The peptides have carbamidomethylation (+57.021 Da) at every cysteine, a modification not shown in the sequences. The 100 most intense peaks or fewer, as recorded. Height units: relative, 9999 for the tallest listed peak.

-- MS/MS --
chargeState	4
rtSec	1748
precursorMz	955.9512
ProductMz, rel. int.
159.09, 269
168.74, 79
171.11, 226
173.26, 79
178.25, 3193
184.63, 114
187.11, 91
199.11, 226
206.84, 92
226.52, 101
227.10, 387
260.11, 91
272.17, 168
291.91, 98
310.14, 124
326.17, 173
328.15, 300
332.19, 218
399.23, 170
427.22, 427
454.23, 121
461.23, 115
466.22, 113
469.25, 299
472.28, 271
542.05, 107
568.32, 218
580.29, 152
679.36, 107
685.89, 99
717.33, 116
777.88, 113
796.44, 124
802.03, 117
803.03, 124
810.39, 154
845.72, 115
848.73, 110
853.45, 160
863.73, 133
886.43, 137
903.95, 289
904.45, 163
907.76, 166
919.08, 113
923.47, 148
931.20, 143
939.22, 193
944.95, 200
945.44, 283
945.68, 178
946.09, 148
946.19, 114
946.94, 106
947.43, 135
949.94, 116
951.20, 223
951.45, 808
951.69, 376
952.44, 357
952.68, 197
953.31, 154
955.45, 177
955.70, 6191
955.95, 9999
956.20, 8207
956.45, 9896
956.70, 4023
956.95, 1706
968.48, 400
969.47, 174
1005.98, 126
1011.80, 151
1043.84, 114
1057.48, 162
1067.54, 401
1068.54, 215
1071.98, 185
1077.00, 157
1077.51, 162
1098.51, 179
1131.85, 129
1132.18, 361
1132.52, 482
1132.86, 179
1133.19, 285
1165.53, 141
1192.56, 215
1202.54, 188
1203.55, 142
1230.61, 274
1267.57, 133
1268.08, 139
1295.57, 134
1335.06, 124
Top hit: TPEVTCVVVDVSQEDPEVQFNW(+31.99)YVDGVEVHNAK (confidence 70%)
Annotated peaks: 159.09 (imm. W), 171.11 (a2), 199.11 (b2), 310.14 (b3-H2O), 326.17 (int(PEV)), 328.15 (b3), 332.19 (y3), 399.23 (a4), 427.22 (b4), 454.23 (int(PEVQ)), 469.25 (y4), 568.32 (y5), 679.36 (y6-H2O), 796.44 (y7), 803.03 (y20^3+), 845.72 (y21^3+), 853.45 (y8), 886.43 (b8), 907.76 (y23^3+), 946.09 (y24^3+), 951.45 (precursor-H2O^4+), 951.69 (precursor-NH3^4+), 955.95 (precursor^4+), 956.20 (precursor^4+ iso1), 956.45 (precursor^4+ iso2), 956.70 (precursor^4+ iso3), 968.48 (y9), 1067.54 (y10), 1068.54 (y10 iso1), 1098.51 (y28^3+), 1132.18 (y29^3+), 1132.52 (y29^3+ iso1), 1230.61 (y11)

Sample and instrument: Species: Homo sapiens. Sample details: material: blood plasma IgG; clinical group: healthy control. The proteins were cleaved with trypsin. Data were collected with HCD fragmentation on Orbitrap Fusion Lumos.